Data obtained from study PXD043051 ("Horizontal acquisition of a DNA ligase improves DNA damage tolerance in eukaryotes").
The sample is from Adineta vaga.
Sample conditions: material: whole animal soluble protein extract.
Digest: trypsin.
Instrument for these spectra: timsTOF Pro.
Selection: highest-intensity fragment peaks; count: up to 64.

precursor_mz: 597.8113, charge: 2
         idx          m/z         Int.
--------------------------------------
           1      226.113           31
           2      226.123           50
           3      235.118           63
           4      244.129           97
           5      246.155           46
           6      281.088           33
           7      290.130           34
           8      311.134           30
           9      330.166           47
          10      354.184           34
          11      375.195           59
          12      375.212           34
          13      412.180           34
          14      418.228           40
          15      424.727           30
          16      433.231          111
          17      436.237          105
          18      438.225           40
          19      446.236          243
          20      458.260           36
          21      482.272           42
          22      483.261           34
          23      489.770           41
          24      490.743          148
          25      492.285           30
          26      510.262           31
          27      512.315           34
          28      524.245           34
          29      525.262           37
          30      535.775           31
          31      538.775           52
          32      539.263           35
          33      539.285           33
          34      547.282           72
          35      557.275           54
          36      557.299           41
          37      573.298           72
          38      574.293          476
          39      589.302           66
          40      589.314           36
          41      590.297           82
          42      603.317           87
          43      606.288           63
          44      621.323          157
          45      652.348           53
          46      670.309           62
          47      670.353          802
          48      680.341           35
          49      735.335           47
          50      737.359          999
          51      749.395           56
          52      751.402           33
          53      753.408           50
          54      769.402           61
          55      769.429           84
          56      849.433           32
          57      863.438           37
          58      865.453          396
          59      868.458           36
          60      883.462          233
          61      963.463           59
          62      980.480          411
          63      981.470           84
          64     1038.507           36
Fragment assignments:
244.129 int. DK
246.155 y2
330.166 b3
375.195 y3
433.231 y7++
446.236 y4
458.260 b4
490.743 y8++
538.775 y9-NH3++
547.282 y9++
557.275 y5-NH3
574.293 y5
589.302 p-NH3++
603.317 b5-H2O
621.323 b5
737.359 y6
865.453 y7
963.463 y8-NH3
980.480 y8
Match: TLDKYQAEAR
Estimated probability: 99%
Monoisotopic mass: 1193.6041 Da; Precursor mass error: +3.3 ppm; Intensity explained: 55%; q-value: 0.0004